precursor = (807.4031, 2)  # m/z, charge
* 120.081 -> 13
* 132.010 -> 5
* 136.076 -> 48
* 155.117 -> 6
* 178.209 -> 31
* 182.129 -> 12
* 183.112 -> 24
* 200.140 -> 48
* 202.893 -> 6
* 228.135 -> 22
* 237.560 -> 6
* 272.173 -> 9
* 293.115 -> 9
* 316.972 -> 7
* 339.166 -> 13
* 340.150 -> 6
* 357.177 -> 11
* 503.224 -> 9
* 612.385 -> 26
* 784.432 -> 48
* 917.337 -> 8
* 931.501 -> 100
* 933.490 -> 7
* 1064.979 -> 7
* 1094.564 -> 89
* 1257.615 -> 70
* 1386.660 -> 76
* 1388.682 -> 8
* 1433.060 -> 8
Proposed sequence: QVEYYFGDLNLPR (near certain)
Modified residues: none | Formula: C75H108N18O22 | Precursor error: +1.9 ppm
Marked peaks:
* 120.081 -> 13 <Imm-F>
* 132.010 -> 5 <n/a>
* 136.076 -> 48 <Imm-Y>
* 155.117 -> 6 <n/a>
* 178.209 -> 31 <n/a>
* 182.129 -> 12 <n/a>
* 183.112 -> 24 <n/a>
* 200.140 -> 48 <a2>
* 202.893 -> 6 <n/a>
* 228.135 -> 22 <b2>
* 237.560 -> 6 <n/a>
* 272.173 -> 9 <y2>
* 293.115 -> 9 <int(EY)>
* 316.972 -> 7 <n/a>
* 339.166 -> 13 <b3-H2O>
* 340.150 -> 6 <b3-NH3>
* 357.177 -> 11 <b3>
* 503.224 -> 9 <n/a>
* 612.385 -> 26 <y5>
* 784.432 -> 48 <y7>
* 917.337 -> 8 <n/a>
* 931.501 -> 100 <y8>
* 933.490 -> 7 <n/a>
* 1064.979 -> 7 <n/a>
* 1094.564 -> 89 <y9>
* 1257.615 -> 70 <n/a>
* 1386.660 -> 76 <y11>
* 1388.682 -> 8 <n/a>
* 1433.060 -> 8 <n/a>

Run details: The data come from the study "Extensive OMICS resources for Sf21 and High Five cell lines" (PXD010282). Species listed for the study: Spodoptera frugiperda and Trichoplusia ni. Experimental condition: strain: High Five; material: cells; extract: tryptic peptides, high pH reversed-phase prefractionated; method: MaxQuant Andromeda peak list, HCD FTMS. Protein cleavage by trypsin. Where isotope peaks gave a fragment's charge, it was converted to its singly charged m/z.